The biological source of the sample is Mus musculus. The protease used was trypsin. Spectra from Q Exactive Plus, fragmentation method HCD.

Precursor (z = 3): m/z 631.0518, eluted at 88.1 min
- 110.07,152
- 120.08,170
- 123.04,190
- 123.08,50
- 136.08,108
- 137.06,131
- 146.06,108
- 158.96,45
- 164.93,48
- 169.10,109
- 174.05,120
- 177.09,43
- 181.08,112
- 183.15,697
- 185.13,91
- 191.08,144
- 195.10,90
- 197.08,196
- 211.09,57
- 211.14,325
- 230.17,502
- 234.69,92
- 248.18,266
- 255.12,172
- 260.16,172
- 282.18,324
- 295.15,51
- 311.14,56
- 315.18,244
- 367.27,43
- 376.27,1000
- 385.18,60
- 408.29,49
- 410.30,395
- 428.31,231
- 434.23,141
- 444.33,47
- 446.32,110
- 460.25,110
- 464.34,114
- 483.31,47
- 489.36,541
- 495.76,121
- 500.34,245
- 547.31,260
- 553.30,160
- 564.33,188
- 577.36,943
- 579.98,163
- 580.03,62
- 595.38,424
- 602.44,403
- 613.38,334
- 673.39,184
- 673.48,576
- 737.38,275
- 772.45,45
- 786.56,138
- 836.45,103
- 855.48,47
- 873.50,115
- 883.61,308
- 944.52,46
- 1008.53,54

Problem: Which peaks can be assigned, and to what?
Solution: 376.27 [y1 +K(+229.16)] | 489.36 [y2 +L] | 602.44 [y3 +L] | 673.48 [y4 +A] | 786.56 [y5 +I] | 883.61 [y6 +P] | 434.23 [b2 +(+229.16)-M(+15.99)G] | 547.31 [b3 +L] | 737.38 [b4 +W(+3.99)] | 836.45 [b5 +V] | 1008.53 [b7 +TA] | 483.31 [b3-64] | 673.39 [b4-64] | 772.45 [b5-64] | 873.50 [b6-64] | 282.18 [int(API)] | 230.17 [tag ion]

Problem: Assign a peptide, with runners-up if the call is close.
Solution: (+229.16)-M(+15.99)GLW(+3.99)VTAPIALLK(+229.16) (90%)

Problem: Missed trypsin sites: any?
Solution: There are none.

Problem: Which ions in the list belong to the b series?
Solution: b2, b3, b4, b5 and b7.